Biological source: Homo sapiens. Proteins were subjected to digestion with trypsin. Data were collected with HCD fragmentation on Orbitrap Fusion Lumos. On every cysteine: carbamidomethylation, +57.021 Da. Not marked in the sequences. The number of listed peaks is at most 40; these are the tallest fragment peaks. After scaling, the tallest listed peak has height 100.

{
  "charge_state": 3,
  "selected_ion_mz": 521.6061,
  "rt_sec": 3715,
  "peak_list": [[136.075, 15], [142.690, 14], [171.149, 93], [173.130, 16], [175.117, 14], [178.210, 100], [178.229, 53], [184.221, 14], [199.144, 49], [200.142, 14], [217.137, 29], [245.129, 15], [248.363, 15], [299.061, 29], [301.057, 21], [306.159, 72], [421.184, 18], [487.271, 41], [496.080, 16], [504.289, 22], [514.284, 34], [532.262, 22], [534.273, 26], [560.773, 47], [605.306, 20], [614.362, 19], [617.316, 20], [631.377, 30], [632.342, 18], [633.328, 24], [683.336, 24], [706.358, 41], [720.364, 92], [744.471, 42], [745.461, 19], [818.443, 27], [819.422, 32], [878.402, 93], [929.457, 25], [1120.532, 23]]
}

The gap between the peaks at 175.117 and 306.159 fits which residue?
The spacing of 131.042 matches methionine (M), whose residue mass is 131.040.

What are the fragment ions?
175.12 y(1)
306.16 y(2)
421.18 y(3)
534.27 y(4)
605.31 y(5)
706.36 y(6)
878.40 y(8)
1120.53 y(9)
560.77 y(9)(2+)
617.32 y(10)(2+)
199.14 b(2)
171.15 a(2)
487.27 internal MLK(+114.04)

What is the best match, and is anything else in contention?
VVMLK(+114.04)GDTALDMR, very high

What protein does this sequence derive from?
DNA repair protein RAD50 (RAD50, Q92878), residues 1186 to 1198.

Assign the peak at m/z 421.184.
Assignment for m/z 421.184: y(3), i.e. the last 3 residues (DMR), charge 1+.

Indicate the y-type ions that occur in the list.
y1, y2, y3, y4, y5, y6, y8, y9 and y10.

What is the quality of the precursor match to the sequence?
Theory gives m/z 521.6058; the error is then +0.5 ppm.